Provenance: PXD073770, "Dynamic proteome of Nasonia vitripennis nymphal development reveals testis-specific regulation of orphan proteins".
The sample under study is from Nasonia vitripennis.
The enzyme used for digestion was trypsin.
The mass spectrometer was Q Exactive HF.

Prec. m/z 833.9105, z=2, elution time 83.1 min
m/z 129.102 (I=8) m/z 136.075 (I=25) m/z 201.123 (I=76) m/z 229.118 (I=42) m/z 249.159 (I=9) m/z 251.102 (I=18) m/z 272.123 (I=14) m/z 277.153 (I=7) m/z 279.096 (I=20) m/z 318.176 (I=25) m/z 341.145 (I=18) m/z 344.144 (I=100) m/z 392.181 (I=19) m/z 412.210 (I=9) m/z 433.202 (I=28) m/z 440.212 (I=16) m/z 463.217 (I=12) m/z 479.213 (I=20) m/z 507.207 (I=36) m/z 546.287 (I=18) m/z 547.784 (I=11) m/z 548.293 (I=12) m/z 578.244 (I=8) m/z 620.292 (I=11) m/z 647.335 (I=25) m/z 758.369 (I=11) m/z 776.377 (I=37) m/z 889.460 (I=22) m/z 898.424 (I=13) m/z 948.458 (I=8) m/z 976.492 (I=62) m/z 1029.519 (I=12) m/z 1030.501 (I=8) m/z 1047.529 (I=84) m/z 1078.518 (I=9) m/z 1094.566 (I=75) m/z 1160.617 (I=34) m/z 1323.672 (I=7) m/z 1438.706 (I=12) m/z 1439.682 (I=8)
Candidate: DIDYLASIETLDNGK (0.99)
PTMs: none
Chemical formula: C72H115N17O28
Calculated monoisotopic mass: 1665.8097 Da
Explained intensity: 80%
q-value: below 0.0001
From protein: Aldehyde dehydrogenase domain-containing protein (A0A7M7QWC3)
Position in protein: 89-103
Taxon: Nasonia vitripennis
Observed mass: 1665.806 Da
Order taken from the database: D1-I2, N13-K15
Peak annotations: 318.176 -> y3 | 433.202 -> y4 | 546.287 -> y5 | 647.335 -> y6 | 776.377 -> y7 | 889.460 -> y8 | 976.492 -> y9 | 1047.529 -> y10 | 1160.617 -> y11 | 1323.672 -> y12 | 1438.706 -> y13 | 229.118 -> b2 | 344.144 -> b3 | 507.207 -> b4 | 620.292 -> b5 | 129.102 -> y1-H2O | 758.369 -> y7-H2O | 1029.519 -> y10-H2O | 1030.501 -> y10-NH3 | 201.123 -> a2 | 479.213 -> a4 | 249.159 -> YL-CO internal | 251.102 -> DY-CO internal | 277.153 -> YL internal | 279.096 -> DY internal | 392.181 -> IDY internal | 463.217 -> DYLA internal | 136.075 -> imm. Y